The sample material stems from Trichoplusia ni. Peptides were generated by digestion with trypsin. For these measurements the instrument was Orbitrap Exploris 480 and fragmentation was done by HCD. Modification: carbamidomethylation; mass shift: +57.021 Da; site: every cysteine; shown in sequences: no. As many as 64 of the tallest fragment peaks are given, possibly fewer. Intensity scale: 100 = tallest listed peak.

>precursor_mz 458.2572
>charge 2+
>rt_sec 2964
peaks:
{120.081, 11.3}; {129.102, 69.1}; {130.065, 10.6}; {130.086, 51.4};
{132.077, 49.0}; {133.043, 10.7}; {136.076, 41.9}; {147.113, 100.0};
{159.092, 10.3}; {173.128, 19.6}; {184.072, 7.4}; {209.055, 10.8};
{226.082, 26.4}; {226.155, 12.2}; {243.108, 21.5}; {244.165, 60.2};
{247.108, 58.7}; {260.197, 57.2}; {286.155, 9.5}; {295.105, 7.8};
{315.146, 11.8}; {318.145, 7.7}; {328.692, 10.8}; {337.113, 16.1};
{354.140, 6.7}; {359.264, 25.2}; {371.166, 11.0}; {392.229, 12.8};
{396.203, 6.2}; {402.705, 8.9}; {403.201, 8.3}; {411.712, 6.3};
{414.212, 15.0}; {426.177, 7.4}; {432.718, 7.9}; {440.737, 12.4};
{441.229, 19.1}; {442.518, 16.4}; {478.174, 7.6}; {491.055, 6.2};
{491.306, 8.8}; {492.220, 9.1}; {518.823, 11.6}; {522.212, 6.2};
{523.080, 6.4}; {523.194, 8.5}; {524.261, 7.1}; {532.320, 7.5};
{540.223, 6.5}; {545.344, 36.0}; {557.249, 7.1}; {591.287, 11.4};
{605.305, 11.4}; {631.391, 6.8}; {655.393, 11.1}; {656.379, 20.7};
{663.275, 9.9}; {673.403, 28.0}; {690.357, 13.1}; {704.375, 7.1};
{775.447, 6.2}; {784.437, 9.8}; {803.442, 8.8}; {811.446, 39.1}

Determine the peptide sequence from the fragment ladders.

Given a precursor m/z of 458.2572 and a charge of 2+, the neutral mass equals 914.500 Da.

y ions, from the C-terminus, starting at water plus a proton (19.018):
y1 147.113: +128.095 = K
y2 260.197: +113.084 = L/I
y3 359.264: +99.067 = V
y4 545.344: +186.080 = W
y5 673.403: +128.059 = Q
From the end of the y ladder to the whole peptide (MH+): 242.10 = possibly N + Q

Reading from the N-terminal end, the b series starts at a proton (1.007):
b2 243.108: +242.101 = possibly N + Q
b3 371.166: +128.058 = Q
b4 557.249: +186.083 = W
Delta mass, final b ion to full peptide (MH+ minus water): 340.25 = unidentified residues

So far the sequence reads [gap 242.101]QWVLK, with masses in place of the unread parts. L stands for leucine or isoleucine, which have the same mass.

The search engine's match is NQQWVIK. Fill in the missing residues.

Gap 242.101 -> NQ (242.102)
Calculated mass 914.497 Da; observed 914.500 Da.

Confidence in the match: 0.99
Fragment annotation:
* 147.113 = y1+ +K
* 260.197 = y2+ +I
* 359.264 = y3+ +V
* 545.344 = y4+ +W
* 673.403 = y5+ +Q
* 243.108 = b2+ +NQ
* 371.166 = b3+ +Q
* 557.249 = b4+ +W
* 129.102 = y1-H2O+
* 130.086 = y1-NH3+
* 656.379 = y5-NH3+
* 328.692 = y5-NH3++
* 784.437 = y6-NH3+
* 226.082 = b2-NH3+
* 354.140 = b3-NH3+
* 540.223 = b4-NH3+
* 414.212 = int QWV
* 159.092 = immonium W